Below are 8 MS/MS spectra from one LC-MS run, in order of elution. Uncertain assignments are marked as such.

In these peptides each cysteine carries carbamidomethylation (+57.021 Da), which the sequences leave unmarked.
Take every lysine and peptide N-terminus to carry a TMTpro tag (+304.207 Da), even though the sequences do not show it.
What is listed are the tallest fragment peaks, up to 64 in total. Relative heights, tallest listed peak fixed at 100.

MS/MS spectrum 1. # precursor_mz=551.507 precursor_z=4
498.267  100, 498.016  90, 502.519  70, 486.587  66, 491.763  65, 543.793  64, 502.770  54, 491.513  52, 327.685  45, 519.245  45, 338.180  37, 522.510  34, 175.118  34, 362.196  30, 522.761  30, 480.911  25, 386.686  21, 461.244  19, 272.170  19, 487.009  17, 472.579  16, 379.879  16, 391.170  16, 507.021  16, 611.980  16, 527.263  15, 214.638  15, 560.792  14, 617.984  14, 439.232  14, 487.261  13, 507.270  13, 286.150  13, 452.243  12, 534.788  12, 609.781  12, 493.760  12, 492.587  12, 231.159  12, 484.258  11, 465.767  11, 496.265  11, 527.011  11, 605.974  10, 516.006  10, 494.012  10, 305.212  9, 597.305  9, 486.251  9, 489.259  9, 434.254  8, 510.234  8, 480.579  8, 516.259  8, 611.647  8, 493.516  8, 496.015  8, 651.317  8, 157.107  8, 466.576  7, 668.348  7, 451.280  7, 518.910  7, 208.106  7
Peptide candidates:
#1 RPAEATSS[Phospho]PTS[Phospho]PERPR, fair, 80%
#2 RPAEATS[Phospho]SPTS[Phospho]PERPR, speculative, 15%
The doubt is over which residue is modified.
Source protein: Multiple myeloma tumor-associated protein 2 (MMTAG2, Q9BU76); Measured neutral mass: 2201.999 Da
Peak annotations under the best match: 157.107 is y1-H2O, 175.118 is y1, 214.638 is y3(2+), 231.159 is b1(2+), 272.170 is y2, 305.212 is cleaved tag, 327.685 is y5(2+), 362.196 is y6-H3PO4(2+), 461.244 is y8-H3PO4(2+), 465.767 is b6(2+), 510.234 is y8(2+), 527.011 is parent-H3PO4(4+), 527.263 is parent-H3PO4(4+) isotope, 543.793 is b8-H3PO4(2+)

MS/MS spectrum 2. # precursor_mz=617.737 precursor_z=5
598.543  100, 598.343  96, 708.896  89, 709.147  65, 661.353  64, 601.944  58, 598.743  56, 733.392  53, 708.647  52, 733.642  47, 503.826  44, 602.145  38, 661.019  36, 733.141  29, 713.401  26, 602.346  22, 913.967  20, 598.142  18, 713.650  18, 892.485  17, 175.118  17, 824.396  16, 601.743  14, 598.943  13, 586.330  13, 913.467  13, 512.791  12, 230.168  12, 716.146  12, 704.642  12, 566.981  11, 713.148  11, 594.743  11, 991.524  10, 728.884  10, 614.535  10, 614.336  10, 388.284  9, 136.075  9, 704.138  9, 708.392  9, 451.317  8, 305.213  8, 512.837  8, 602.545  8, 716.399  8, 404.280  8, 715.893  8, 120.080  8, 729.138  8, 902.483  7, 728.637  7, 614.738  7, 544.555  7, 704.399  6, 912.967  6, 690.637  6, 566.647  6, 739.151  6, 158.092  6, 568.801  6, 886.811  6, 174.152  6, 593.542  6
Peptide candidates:
#1 VTKS[Phospho]PGETSKPRPFAGGGYR, tentative, 55%
#2 VTKSPGETS[Phospho]KPRPFAGGGYR, speculative, 15%
#3 VT[Phospho]KSPGETSKPRPFAGGGYR, speculative, 10%
#4 VTKSPGET[Phospho]SKPRPFAGGGYR, speculative, 10%
The doubt is over which residue is modified.
Measured neutral mass: 3083.649 Da
Peak annotations under the best match: 120.080 is imm. F, 136.075 is imm. Y, 158.092 is y1-NH3, 175.118 is y1, 305.213 is cleaved tag, 404.280 is b1, 503.826 is b4-H3PO4(2+), 566.647 is y13(3+), 566.981 is y13(3+) isotope, 598.142 is parent-H3PO4(5+), 614.336 is parent-NH3(5+), 614.535 is parent-NH3(5+) isotope, 614.738 is parent-NH3(5+) 2nd isotope, 661.019 is y16(3+), 661.353 is y16(3+) isotope, 824.396 is y8

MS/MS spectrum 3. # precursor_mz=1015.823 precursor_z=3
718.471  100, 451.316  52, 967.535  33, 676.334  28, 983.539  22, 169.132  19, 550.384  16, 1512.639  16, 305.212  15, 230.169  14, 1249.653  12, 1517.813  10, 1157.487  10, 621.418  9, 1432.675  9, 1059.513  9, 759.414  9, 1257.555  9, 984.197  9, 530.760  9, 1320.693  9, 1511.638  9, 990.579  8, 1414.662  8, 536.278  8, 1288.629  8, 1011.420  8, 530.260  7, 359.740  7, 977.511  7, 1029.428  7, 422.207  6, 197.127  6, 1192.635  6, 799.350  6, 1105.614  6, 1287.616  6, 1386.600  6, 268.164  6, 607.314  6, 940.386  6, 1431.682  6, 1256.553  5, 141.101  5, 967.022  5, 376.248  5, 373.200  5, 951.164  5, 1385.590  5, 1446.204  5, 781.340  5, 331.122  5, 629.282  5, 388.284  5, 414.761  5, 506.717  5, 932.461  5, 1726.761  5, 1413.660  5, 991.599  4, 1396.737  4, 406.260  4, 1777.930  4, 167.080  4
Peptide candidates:
#1 ACAS[Phospho]PSAQVEGSPVAGSDGSQPAVK, firm, 99%
Modifications: phosphorylation on S4; Monoisotopic mass: 3044.4771 Da; Source protein: Leucine-rich repeat and WD repeat-containing protein 1 (LRWD1, Q9UFC0); Measured neutral mass: 3044.447 Da
Peak annotations: 169.132 is int. PV-CO, 197.127 is int. PV, 268.164 is int. PVA, 305.212 is cleaved tag, 331.122 is int. AGSD, 359.740 is y4(2+), 376.248 is b1, 451.316 is y1, 536.278 is b2, 550.384 is y2, 607.314 is b3, 621.418 is y3, 676.334 is b4-H3PO4, 718.471 is y4, 940.386 is b6-H2O, 990.579 is y7, 1011.420 is b7-H2O, 1029.428 is b7, 1059.513 is b8-H3PO4, 1105.614 is y8, 1157.487 is b8, 1192.635 is y9, 1249.653 is y10, 1256.553 is b9, 1287.616 is b10-H3PO4, 1288.629 is b10-H3PO4 isotope, 1320.693 is y11, 1385.590 is b10, 1386.600 is b10 isotope, 1431.682 is b12-H3PO4, 1432.675 is b12-H3PO4 isotope, 1511.638 is b12-H2O

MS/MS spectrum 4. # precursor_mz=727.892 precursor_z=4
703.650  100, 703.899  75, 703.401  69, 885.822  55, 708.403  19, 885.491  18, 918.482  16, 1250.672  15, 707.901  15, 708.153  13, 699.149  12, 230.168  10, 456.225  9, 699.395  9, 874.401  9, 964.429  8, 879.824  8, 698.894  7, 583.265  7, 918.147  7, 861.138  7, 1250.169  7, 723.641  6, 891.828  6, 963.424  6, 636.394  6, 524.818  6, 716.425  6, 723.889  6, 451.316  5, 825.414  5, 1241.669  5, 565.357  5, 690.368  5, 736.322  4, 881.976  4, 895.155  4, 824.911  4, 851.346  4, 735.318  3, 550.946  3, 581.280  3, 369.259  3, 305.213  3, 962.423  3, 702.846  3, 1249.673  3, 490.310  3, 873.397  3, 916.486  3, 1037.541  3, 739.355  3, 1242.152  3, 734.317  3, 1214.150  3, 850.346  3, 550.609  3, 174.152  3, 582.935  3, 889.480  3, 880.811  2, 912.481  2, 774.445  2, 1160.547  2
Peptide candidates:
#1 KNQS[Phospho]SEDILRDAQVANK, good, 90%
Modifications: phosphorylation on S4; Monoisotopic mass: 2907.5637 Da; Source protein: Apoptosis-stimulating of p53 protein 2 (TP53BP2, Q13625); Measured neutral mass: 2907.539 Da
Peak annotations: 305.213 is cleaved tag, 369.259 is b1(2+), 451.316 is y1, 490.310 is b3(2+), 524.818 is b4-H3PO4(2+), 565.357 is y2, 636.394 is y3, 690.368 is b7-H3PO4(2+), 703.401 is parent-H3PO4(4+), 703.650 is parent-H3PO4(4+) isotope, 703.899 is parent-H3PO4(4+) 2nd isotope, 716.425 is y10(2+), 723.641 is parent-NH3(4+), 723.889 is parent-NH3(4+) isotope, 739.355 is b7(2+), 881.976 is y13(2+), 916.486 is y14-H3PO4(2+), 1037.541 is y16-H3PO4(2+)

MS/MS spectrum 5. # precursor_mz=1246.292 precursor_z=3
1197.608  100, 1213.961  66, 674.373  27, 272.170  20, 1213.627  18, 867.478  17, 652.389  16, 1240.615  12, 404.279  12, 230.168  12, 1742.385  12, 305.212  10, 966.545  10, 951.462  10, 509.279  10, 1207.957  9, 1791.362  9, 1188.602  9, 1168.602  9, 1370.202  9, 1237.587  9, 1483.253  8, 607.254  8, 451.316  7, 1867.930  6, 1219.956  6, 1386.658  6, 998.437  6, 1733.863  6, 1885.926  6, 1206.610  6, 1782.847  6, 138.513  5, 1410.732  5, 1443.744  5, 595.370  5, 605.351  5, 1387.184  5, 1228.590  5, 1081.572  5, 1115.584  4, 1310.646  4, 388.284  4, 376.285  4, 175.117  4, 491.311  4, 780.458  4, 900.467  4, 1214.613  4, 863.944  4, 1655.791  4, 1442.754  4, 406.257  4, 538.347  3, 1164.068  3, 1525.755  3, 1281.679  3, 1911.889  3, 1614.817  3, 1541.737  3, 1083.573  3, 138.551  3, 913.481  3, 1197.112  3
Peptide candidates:
#1 VSNS[Phospho]PEPQKAVEQEDELSDVSQGGSK, firm, 99%
Modifications: phosphorylation on S4; Monoisotopic mass: 3735.8662 Da; Source protein: C-Jun-amino-terminal kinase-interacting protein 4 (SPAG9, O60271); Measured neutral mass: 3735.854 Da
Peak annotations: 305.212 is cleaved tag, 376.285 is a1, 404.279 is b1, 451.316 is y1, 491.311 is b2, 538.347 is y2, 595.370 is y3, 605.351 is b3, 652.389 is y4, 674.373 is b4-H3PO4, 863.944 is b10(2+), 867.478 is y6, 900.467 is b6-H3PO4, 913.481 is b11(2+), 966.545 is y7, 998.437 is b6, 1081.572 is y8, 1164.068 is b15(2+), 1168.602 is y9, 1213.627 is parent-H3PO4(3+), 1213.961 is parent-H3PO4(3+) isotope, 1228.590 is b16(2+), 1240.615 is parent-NH3(3+), 1281.679 is y10, 1370.202 is y20(2+), 1410.732 is y11, 1483.253 is y22(2+), 1525.755 is y12, 1782.847 is y14, 1911.889 is y15

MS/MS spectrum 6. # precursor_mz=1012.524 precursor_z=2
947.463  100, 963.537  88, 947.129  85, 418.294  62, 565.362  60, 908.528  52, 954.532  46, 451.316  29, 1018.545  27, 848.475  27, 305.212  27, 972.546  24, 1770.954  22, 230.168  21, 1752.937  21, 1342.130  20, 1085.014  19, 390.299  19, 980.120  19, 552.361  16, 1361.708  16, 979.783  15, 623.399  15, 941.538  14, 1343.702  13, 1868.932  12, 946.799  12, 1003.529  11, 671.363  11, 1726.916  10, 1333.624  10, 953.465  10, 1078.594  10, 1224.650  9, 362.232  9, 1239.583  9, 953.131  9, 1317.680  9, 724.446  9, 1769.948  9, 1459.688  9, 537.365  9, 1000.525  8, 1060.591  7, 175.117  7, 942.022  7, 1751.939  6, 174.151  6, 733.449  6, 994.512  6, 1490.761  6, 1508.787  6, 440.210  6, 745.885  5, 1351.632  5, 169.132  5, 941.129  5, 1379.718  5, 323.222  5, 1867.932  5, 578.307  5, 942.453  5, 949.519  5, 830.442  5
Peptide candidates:
#1 LFPADTS[Phospho]PSTATK, firm, 98%
Modifications: phosphorylation on S7; Monoisotopic mass: 2023.0524 Da; Source protein: Zinc finger CCHC domain-containing protein 8 (ZCCHC8, Q6NZY4); Measured neutral mass: 2023.033 Da
Peak annotations: 305.212 is cleaved tag, 390.299 is a1, 418.294 is b1, 451.316 is y1, 537.365 is a2, 552.361 is y2, 565.362 is b2, 623.399 is y3, 724.446 is y4, 733.449 is b4, 848.475 is b5, 908.528 is y6, 949.519 is b6, 963.537 is parent-H3PO4(2+), 1018.545 is b7-H3PO4, 1078.594 is y8-H3PO4, 1361.708 is y11-H3PO4, 1459.688 is y11, 1508.787 is y12-H3PO4

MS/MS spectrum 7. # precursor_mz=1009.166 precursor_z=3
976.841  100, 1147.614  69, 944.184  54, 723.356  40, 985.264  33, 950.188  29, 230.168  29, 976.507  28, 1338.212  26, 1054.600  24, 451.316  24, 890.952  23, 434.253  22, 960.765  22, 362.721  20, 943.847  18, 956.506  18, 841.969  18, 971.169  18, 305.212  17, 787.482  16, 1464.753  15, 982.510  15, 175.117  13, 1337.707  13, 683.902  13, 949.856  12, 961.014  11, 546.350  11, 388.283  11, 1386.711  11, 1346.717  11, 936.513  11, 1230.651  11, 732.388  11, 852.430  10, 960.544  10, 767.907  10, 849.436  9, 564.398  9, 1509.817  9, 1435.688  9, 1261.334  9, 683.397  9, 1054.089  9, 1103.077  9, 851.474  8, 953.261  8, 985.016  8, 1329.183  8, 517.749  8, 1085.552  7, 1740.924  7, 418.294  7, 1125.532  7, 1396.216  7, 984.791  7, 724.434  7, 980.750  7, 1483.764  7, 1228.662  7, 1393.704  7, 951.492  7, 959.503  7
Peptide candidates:
#1 EYGS[Phospho]PLKAYT[Phospho]PVVVTQWYR, firm, 99%
Modifications: phosphorylation on S4 and phosphorylation on T10; Monoisotopic mass: 3024.5049 Da; Source protein: Cyclin-dependent kinase 11A (CDK11A, Q9UQ88); Measured neutral mass: 3024.476 Da
Peak annotations: 175.117 is y1, 305.212 is cleaved tag, 434.253 is b1, 683.397 is b7-H3PO4(2+), 683.902 is b7-H3PO4(2+) isotope, 723.356 is b4-H3PO4, 732.388 is b7(2+), 767.907 is b8(2+), 849.436 is b9(2+), 852.430 is y6, 890.952 is b10-H3PO4(2+), 951.492 is y7, 976.507 is parent-H3PO4(3+), 1054.089 is y15-H3PO4(2+), 1103.077 is y15(2+), 1147.614 is y9, 1230.651 is y10-H3PO4, 1393.704 is y11-H3PO4, 1464.753 is y12-H3PO4

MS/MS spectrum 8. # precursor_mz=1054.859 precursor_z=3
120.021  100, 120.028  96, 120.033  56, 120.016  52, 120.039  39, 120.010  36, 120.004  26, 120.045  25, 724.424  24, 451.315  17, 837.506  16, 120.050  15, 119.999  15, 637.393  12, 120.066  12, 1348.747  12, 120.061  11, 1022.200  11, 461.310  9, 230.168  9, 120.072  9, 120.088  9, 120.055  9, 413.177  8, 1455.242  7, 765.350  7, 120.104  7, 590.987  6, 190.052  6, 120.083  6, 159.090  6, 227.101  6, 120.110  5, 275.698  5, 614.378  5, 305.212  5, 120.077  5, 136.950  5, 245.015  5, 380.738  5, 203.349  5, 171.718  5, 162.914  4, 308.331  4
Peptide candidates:
#1 RPSTSSAS[Phospho]GQWSPTPEWVLSWK, speculative, 20%
#2 RPSTSS[Phospho]ASGQWSPTPEWVLSWK, speculative, 15%
#3 RPSTSSASGQWS[Phospho]PTPEWVLSWK, speculative, 15%
#4 RPSTS[Phospho]SASGQWSPTPEWVLSWK, speculative, 15%
The doubt is over which residue is modified.
Measured neutral mass: 3161.555 Da
Peak annotations under the best match: 159.090 is imm. W, 305.212 is cleaved tag, 451.315 is y1, 461.310 is b1, 637.393 is y2, 724.424 is y3, 765.350 is b11(2+), 837.506 is y4, 1022.200 is parent-H3PO4(3+), 1348.747 is y8

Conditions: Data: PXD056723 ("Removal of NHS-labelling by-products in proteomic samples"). Species in the dataset: Homo sapiens and Bos taurus. Recorded for this sample: strain: Expi293; material: cell line tryptic peptides; treatment: pooled quench conditions; extract: phosphopeptide enriched (Zr IMAC); pooled channels: Tris, hydroxylamine, methylamine quench. Digestion enzyme: trypsin. Instrument = Orbitrap Ascend; fragmentation = HCD.